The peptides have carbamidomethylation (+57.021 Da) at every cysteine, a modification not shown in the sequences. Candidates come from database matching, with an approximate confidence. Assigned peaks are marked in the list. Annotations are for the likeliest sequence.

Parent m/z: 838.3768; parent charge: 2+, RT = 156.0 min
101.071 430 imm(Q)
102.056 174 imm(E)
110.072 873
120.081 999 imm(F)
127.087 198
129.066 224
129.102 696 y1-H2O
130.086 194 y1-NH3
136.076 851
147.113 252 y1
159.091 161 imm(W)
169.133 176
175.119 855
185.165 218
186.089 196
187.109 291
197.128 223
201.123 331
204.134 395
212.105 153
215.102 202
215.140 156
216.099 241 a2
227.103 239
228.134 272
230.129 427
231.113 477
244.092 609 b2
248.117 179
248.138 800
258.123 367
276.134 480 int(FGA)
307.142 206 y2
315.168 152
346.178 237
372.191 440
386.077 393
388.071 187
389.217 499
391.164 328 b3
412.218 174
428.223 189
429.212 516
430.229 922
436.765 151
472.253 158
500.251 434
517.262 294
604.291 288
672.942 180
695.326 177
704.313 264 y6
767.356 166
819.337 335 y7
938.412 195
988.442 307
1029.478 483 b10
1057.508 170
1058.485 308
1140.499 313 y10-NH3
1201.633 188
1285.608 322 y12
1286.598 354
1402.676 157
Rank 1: NEFGAQPIDGGPWCK
Conf.: 0.99
Molecular formula: C74H106N20O23S
Calculated monoisotopic mass: 1674.7460 Da
Intensity explained: 30%
Backbone bonds with an ion: 7 of 14
Protein: Isocitrate dehydrogenase [NADP] (icd, A0ABR4RLH2)
Location: 253-267
Organism: Bordetella bronchiseptica
Order taken from the database: N1-E2, G4-I8, G11-W13

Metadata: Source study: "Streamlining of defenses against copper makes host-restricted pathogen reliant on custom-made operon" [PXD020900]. The sample was prepared from Bordetella bronchiseptica. Recorded for this sample: material: cells; medium: Stainer-Scholte medium. The protein sample was treated with trypsin for digestion. Mass spectrometer used: Q Exactive.